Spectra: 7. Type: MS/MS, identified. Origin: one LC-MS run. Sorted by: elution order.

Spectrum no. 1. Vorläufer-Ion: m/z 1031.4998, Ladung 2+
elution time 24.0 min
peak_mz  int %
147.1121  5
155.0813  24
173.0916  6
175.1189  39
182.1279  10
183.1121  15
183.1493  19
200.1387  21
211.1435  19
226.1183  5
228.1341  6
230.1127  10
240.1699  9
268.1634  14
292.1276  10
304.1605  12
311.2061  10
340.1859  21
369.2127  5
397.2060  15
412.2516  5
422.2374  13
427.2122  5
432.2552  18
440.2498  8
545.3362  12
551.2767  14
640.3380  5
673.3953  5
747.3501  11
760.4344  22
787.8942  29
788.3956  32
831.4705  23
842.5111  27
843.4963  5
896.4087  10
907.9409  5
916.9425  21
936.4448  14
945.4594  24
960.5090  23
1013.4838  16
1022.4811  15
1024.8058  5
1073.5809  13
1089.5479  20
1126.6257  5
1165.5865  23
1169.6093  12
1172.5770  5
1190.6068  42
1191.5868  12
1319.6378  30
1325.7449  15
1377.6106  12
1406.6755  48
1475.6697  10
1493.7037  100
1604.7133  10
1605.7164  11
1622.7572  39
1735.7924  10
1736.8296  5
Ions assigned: y1 = 175.1189, y2 = 304.1605, y3 = 432.2552, y4 = 545.3362, y5 = 673.3953, y6 = 760.4344, y7 = 831.4705, y8 = 960.5090, y9 = 1089.5479, y10 = 1190.6068, y11 = 1319.6378, y12 = 1406.6755, y13 = 1493.7037, y13(2+) = 747.3501, y14 = 1622.7572, y16(2+) = 916.9425, y17(2+) = 945.4594, b2 = 173.0916, b3 = 230.1127, b5 = 440.2498, y10-H2O = 1172.5770, y13-H2O = 1475.6697, y14-H2O = 1604.7133, y14-NH3 = 1605.7164, y16-H2O(2+) = 907.9409, y17-H2O(2+) = 936.4448, b2-H2O = 155.0813, b5-H2O = 422.2374, b6-H2O = 551.2767, a5 = 412.2516, p-H2O(2+) = 1022.4811, int. PL-CO = 183.1493, int. PL = 211.1435, int. AGP = 226.1183, int. GPL = 268.1634, int. PLE = 340.1859, int. GPLE = 397.2060
Candidates, best first: {"TAGPLESSETEEASQLKER": "99%"}
Formula: C84H140N24O36; Share of listed intensity explained: 69%; Protein: Ribosome-binding protein 1 (RRBP1, Q9P2E9)

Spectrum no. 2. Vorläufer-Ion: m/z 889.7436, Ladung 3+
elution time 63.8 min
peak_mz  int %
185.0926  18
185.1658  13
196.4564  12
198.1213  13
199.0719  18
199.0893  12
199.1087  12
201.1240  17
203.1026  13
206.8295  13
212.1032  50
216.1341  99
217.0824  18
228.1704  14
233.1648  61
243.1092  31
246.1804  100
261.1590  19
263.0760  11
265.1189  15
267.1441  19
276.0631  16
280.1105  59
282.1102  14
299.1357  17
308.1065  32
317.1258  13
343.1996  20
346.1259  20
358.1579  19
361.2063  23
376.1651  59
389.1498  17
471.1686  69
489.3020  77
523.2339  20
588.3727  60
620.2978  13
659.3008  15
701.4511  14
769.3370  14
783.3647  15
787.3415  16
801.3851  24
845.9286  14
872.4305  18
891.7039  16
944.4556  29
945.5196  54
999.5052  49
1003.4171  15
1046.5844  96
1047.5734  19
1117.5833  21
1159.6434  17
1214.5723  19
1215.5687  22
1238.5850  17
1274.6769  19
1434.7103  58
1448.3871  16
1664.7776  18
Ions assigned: y2 = 246.1804, y3 = 361.2063, y4 = 489.3020, y5 = 588.3727, y6 = 701.4511, y8 = 945.5196, y9 = 1046.5844, y10 = 1159.6434, y11 = 1274.6769, y12 = 1434.7103, y14 = 1664.7776, b2 = 216.1341, b3 = 376.1651, b4 = 523.2339, b6 = 787.3415, b8 = 1003.4171, y2-H2O = 228.1704, y3-H2O = 343.1996, b2-H2O = 198.1213, b2-NH3 = 199.1087, b3-H2O = 358.1579, b6-H2O = 769.3370, int. TT-H2O = 185.0926, int. TD-H2O = 199.0719, int. TT = 203.1026, int. TD = 217.0824, int. YT = 265.1189, int. C(cam)D = 276.0631, int. C(cam)F-CO = 280.1105, int. C(cam)F = 308.1065, int. DTE = 346.1259, int. C(cam)DL = 389.1498, int. C(cam)FY = 471.1686
Candidates, best first: {"SKC(cam)FYTTDTEC(cam)DLTDEIVKDVK": "99%"}
Formula: C113H179N27O43S2; Share of listed intensity explained: 65%; Protein: Tissue factor (F3, P13726)

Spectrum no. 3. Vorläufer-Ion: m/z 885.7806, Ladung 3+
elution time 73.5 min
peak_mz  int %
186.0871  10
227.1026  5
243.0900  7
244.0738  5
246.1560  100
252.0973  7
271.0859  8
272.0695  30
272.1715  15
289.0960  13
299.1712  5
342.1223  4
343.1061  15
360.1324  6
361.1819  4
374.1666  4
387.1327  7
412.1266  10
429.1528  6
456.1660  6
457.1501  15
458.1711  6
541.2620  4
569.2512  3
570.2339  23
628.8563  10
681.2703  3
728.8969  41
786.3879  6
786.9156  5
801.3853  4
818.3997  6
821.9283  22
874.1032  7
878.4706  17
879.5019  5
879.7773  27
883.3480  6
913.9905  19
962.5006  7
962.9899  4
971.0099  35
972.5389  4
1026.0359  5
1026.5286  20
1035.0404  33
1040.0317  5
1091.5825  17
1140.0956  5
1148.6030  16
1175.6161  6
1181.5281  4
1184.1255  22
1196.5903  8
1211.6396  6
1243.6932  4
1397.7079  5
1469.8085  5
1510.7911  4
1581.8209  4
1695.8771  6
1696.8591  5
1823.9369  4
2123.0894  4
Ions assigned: y2 = 246.1560, y3 = 361.1819, y9 = 972.5389, y11(2+) = 628.8563, y13(2+) = 728.8969, y15(2+) = 821.9283, y16(2+) = 878.4706, y17(2+) = 913.9905, y18(2+) = 971.0099, y19(2+) = 1035.0404, y20(2+) = 1091.5825, y21(2+) = 1148.6030, y22(2+) = 1184.1255, b2 = 289.0960, b3 = 360.1324, y18-NH3(2+) = 962.5006, y19-H2O(2+) = 1026.0359, y19-NH3(2+) = 1026.5286, y21-NH3(2+) = 1140.0956, y22-NH3(2+) = 1175.6161, b2-H2O = 271.0859, b2-NH3 = 272.0695, b3-H2O = 342.1223, b3-NH3 = 343.1061, b4-H2O = 456.1660, b4-NH3 = 457.1501, b5-H2O = 569.2512, b5-NH3 = 570.2339, b11-H2O = 1181.5281, b22-H2O(2+) = 1196.5903, p-H2O(3+) = 879.7773, int. AN = 186.0871, int. ANL = 299.1712
Candidates, best first: {"QC(cam)ANLQNAIADAEQRGELALKDAR": "99%"}
Formula: C108H183N37O39S; Share of listed intensity explained: 76%; Protein: Keratin, type II cytoskeletal 5 (KRT5, P13647)

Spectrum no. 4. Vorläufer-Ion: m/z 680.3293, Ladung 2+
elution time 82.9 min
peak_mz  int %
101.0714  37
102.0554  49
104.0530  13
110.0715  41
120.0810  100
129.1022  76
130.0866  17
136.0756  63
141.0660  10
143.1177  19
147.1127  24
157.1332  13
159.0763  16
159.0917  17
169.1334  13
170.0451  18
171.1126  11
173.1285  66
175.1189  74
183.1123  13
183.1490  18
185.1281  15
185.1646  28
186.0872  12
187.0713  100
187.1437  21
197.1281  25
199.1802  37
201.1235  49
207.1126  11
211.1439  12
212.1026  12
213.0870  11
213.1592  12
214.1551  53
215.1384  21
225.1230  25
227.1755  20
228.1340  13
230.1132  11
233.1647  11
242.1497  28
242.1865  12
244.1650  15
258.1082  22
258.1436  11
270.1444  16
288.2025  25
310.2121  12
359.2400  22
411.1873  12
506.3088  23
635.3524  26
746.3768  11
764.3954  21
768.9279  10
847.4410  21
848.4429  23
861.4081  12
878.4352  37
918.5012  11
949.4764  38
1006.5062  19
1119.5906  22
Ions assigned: y1 = 175.1189, y2 = 288.2025, y3 = 359.2400, y4 = 506.3088, y5 = 635.3524, y6 = 764.3954, y7 = 878.4352, y8 = 949.4764, b2 = 225.1230, b4 = 411.1873, y6-H2O = 746.3768, y7-NH3 = 861.4081, b2-H2O = 207.1126, a2 = 197.1281, int. GEA = 258.1082, imm. Q = 101.0714, imm. E = 102.0554, imm. F = 120.0810
Candidates, best first: {"(pyro)-QLGEANEEFALR": "99%"}
Formula: C59H90N16O21; Share of listed intensity explained: 34%; Protein: Lipid droplet-regulating VLDL assembly factor AUP1 (AUP1, Q9Y679)

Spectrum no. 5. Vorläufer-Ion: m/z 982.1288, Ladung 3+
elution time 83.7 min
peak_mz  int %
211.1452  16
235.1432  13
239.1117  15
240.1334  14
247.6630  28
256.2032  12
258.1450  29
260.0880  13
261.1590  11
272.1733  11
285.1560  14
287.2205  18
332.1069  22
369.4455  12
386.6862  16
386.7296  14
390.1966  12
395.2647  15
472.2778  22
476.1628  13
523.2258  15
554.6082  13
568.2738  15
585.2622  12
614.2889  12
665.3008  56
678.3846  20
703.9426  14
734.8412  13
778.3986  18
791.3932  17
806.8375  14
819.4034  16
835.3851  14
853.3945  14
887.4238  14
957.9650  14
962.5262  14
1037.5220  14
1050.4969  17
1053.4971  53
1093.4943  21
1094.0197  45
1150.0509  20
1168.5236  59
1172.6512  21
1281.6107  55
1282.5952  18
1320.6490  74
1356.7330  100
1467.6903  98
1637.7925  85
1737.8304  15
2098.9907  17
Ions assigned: y3 = 390.1966, y9 = 1053.4971, y10 = 1168.5236, y11 = 1281.6107, y12 = 1467.6903, y14 = 1637.7925, y14(2+) = 819.4034, y18 = 2098.9907, y20(2+) = 1150.0509, b3 = 258.1450, b3-H2O = 240.1334, int. DSG = 260.0880, int. SED = 332.1069
Candidates, best first: {"VASEDSGLSTC(cam)TVGLWIDAGSRYENEK": "90%"}
Formula: C124H194N34O47S; Share of listed intensity explained: 37%; Protein: Mitochondrial-processing peptidase subunit beta (PMPCB, O75439)

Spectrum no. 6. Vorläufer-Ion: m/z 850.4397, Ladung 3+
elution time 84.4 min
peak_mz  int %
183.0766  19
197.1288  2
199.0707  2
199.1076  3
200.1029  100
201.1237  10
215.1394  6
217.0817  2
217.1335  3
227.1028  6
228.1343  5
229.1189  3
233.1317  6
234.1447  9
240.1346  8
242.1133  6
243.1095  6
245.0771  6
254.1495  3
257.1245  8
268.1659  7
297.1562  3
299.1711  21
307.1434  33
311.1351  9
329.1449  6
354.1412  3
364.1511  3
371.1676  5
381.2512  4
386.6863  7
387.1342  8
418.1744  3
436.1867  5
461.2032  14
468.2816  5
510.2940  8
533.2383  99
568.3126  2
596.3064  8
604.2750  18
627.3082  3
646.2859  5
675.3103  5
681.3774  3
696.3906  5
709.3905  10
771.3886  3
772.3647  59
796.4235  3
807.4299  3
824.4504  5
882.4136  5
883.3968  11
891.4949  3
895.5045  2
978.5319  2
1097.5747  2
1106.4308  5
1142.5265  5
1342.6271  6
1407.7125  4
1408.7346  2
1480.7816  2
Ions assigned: y2 = 307.1434, y3 = 436.1867, y4 = 533.2383, y5 = 604.2750, y6 = 675.3103, y7 = 772.3647, y7(2+) = 386.6863, y10 = 1142.5265, b2 = 200.1029, b3 = 299.1711, b7 = 627.3082, y3-H2O = 418.1744, y8-H2O = 882.4136, y8-NH3 = 883.3968, b2-NH3 = 183.0766, int. VP = 197.1288, int. PE-CO = 199.1076, int. LS = 201.1237, int. PE = 227.1028, int. QV = 228.1343, int. PAA = 240.1346, int. PGS = 242.1133, int. NQ = 243.1095, int. VPG = 254.1495, int. QQ = 257.1245, int. PGL = 268.1659, int. QPA = 297.1562, int. PGSS = 329.1449, int. NQQ = 371.1676, int. PGLL = 381.2512, int. PEC(cam) = 387.1342, int. PGLLS = 468.2816
Candidates, best first: {"AQVPGSSPGLLSLSLNQQPAAPEC(cam)K": "90%"}
Formula: C109H181N31O37S; Share of listed intensity explained: 77%; Protein: THO complex subunit 6 (THOC6, Q86W42)

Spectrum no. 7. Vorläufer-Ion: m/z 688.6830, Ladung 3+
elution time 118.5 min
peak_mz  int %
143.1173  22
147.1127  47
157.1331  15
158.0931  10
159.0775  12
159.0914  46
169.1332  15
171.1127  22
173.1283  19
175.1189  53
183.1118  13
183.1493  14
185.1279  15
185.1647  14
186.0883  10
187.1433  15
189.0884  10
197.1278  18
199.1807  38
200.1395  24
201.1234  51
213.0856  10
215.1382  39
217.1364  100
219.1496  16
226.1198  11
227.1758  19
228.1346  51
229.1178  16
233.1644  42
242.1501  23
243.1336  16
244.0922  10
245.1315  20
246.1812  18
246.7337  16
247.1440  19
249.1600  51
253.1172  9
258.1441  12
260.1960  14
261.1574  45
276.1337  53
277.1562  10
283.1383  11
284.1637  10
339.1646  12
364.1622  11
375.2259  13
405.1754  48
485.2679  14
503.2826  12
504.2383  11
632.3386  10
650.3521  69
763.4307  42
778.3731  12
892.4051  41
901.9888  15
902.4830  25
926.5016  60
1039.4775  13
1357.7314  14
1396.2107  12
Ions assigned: y1 = 147.1127, y2 = 246.1812, y3 = 375.2259, y4 = 503.2826, y5 = 650.3521, y6 = 763.4307, y7 = 926.5016, b8 = 892.4051, b9 = 1039.4775, y4-H2O = 485.2679, y5-H2O = 632.3386, b3-H2O = 283.1383, int. FQE = 405.1754
Candidates, best first: {"DGKISFDEFVYIFQEVK": "99%"}
Formula: C98H142N20O29; Share of listed intensity explained: 26%; Protein: Plastin-3 (PLS3, P13797)

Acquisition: The origin of the sample is Homo sapiens. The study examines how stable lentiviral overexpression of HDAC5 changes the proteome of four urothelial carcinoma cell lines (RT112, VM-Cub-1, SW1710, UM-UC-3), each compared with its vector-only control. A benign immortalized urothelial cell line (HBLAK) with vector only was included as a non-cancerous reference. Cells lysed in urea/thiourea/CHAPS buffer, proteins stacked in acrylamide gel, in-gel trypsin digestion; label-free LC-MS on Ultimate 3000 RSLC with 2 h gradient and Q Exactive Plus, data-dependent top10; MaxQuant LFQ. Conditions of this sample: strain: VM-CUB-1; material: cultured cells; genotype: empty vector control; health: urothelial carcinoma; medium: DMEM GlutaMAX with 10% fetal calf serum. Enzyme: trypsin. Fragmentation technique: HCD.